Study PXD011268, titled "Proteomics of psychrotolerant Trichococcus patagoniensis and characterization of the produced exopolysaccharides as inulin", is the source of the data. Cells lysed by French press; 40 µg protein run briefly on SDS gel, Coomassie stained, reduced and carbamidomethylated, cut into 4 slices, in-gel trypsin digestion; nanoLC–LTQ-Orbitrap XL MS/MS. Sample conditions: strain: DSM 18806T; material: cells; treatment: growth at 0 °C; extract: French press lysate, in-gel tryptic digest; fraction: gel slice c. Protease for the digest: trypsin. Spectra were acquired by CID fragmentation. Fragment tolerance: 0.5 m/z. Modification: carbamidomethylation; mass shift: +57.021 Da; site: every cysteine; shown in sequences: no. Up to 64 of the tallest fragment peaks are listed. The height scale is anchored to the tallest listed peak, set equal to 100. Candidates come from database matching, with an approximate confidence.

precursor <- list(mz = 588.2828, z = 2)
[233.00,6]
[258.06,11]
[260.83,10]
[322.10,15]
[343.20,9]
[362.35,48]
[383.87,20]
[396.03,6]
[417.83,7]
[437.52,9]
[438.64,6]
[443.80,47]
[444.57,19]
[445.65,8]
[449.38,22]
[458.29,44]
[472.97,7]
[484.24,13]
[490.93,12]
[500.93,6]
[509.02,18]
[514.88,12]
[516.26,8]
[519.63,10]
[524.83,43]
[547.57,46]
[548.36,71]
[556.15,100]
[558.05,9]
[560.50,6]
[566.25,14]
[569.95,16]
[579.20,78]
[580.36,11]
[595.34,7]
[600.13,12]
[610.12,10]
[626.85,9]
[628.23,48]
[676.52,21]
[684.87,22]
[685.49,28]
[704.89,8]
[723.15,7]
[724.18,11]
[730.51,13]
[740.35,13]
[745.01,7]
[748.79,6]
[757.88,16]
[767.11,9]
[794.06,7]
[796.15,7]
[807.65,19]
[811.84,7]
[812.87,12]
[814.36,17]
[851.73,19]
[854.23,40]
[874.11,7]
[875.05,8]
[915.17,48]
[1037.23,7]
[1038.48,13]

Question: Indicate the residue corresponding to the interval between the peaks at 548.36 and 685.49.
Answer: A gap of 137.13 fits histidine (H), residue mass 137.06.

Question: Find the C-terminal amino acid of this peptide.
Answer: Arginine, symbol R.

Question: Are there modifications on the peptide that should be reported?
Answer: Yes, list oxidation on M8.

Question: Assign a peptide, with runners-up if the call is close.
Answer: FLTEHPEM(+15.99)R, very high, 99%

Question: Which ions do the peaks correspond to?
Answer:
a2	233.00
y2	322.10
y5^2	343.20
b3	362.35
y7^2	458.29
y8^2	514.88
y4	548.36
parent-18^2	579.20
b5-18	610.12
b5	628.23
y5	685.49
y6-18	796.15
y6	814.36
b7	854.23
y7	915.17

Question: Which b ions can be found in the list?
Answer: b3, b5 and b7.